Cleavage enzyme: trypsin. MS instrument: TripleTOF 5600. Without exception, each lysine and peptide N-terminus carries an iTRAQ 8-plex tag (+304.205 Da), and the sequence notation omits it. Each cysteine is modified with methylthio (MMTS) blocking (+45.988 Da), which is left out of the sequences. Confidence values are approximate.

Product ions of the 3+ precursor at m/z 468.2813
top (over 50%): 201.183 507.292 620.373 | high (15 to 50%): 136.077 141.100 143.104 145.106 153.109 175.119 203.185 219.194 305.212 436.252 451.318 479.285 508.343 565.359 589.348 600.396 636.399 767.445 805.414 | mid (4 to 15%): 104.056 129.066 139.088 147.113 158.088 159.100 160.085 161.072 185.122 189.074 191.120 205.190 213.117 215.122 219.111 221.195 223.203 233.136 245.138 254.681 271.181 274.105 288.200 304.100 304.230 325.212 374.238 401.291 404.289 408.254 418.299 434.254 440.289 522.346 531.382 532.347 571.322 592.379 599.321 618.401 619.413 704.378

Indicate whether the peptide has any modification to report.
No modifications to list.

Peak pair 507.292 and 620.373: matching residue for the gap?
They sit 113.081 apart, and that matches leucine or isoleucine (L/I) (residue mass 113.084).

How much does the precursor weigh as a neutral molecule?
1401.822 Da [(m/z − 1.00728) × 3].

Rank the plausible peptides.
MALFAGGK
Certainty: 0.99

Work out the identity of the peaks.
y1 at 451.318; y2 at 508.343; y3 at 565.359; y4 at 636.399; b1 at 436.252; b2 at 507.292; b3 at 620.373; b4 at 767.445; a1 at 408.254; a3 at 592.379; tag ion at 305.212

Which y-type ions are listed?
y1, y2, y3 and y4.

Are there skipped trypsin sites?
No missed cleavages.

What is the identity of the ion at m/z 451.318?
The peak at m/z 451.318 is y1: the last residue (K), charge 1+.

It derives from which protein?
Transmembrane emp24 domain-containing protein 4 (TMED4, Q7Z7H5), residues 121 to 128.